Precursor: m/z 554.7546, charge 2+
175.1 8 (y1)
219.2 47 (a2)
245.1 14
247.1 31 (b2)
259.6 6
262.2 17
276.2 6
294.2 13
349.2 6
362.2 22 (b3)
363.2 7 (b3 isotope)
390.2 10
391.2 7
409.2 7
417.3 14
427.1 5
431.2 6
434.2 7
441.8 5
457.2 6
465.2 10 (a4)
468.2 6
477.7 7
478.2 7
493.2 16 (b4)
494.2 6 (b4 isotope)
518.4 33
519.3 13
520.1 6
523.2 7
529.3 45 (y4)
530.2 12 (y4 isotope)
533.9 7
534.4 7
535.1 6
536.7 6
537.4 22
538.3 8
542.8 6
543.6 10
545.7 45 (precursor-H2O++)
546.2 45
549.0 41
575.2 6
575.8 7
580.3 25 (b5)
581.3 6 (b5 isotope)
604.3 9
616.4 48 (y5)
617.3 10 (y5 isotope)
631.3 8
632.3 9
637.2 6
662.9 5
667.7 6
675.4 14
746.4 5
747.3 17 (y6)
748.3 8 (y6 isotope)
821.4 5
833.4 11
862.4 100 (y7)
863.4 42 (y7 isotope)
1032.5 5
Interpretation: FVDMSPEQR
Reliability: very high
Alternatives: none close
Modified residues: none | Calculated monoisotopic mass: 1107.5019 Da | Share of listed intensity explained: 52% | Bonds covered: 5 of 8 | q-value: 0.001 | Protein: Uncharacterized protein (AB1Y20_018625, A0AB34JNS2) | Location: 594-602 | Protein's organism: Prymnesium parvum

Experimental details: Sample origin: Prymnesium parvum. Lyophilized cells lysed in urea/SDS buffer, sonicated, reduced (DTT), alkylated (IAA), trypsin digested; nanoLC C18 (150 mm) 183-min gradient, Orbitrap Fusion positive mode, data-dependent HCD with ion-trap MS2. The sample: strain: 12B1; material: lyophilized cell pellet; extract: tryptic peptides (urea/SDS lysate). The digest was prepared with trypsin. Setup: Orbitrap Fusion, CID. MS2 resolution: low (0.5 m/z tolerance).